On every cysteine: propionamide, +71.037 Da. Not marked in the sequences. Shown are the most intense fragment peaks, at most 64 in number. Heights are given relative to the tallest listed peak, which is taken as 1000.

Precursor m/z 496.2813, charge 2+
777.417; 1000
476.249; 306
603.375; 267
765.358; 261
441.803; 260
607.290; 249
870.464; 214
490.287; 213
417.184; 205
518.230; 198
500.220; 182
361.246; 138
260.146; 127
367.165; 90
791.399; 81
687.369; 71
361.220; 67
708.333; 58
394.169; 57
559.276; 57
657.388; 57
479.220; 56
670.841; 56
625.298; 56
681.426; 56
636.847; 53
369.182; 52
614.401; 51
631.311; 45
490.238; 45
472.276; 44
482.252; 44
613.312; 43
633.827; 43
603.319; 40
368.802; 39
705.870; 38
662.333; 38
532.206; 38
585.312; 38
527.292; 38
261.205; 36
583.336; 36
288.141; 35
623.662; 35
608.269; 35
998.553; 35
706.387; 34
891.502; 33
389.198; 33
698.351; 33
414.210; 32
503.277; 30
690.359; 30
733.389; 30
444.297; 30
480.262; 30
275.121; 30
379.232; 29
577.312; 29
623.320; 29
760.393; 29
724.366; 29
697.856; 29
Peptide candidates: {"TICIETIK": "good, 95%"}
Molecular formula: C43H78N10O14S
Error: +6.1 ppm
Backbone bonds with an ion: 4 of 7
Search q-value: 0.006
Measured neutral mass: 990.548 Da
Peak annotations: y3+ 361.246, y4-H2O+ 472.276, y4+ 490.287, int CIET 518.230, a5+ 603.319, y5+ 603.375, b5+ 631.311, y6-NH3+ 760.393, y6+ 777.417

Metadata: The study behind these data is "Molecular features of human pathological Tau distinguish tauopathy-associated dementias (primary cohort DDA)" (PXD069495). Sample species: Homo sapiens. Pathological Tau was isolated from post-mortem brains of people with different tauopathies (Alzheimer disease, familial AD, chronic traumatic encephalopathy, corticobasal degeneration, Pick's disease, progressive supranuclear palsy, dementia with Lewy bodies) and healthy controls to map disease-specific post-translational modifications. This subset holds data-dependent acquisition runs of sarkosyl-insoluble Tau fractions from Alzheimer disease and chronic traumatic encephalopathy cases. The sample: material: cerebral cortex; clinical group: Alzheimer disease; extract: sarkosyl-insoluble fraction. Digestion enzyme: trypsin. Spectra from timsTOF Pro.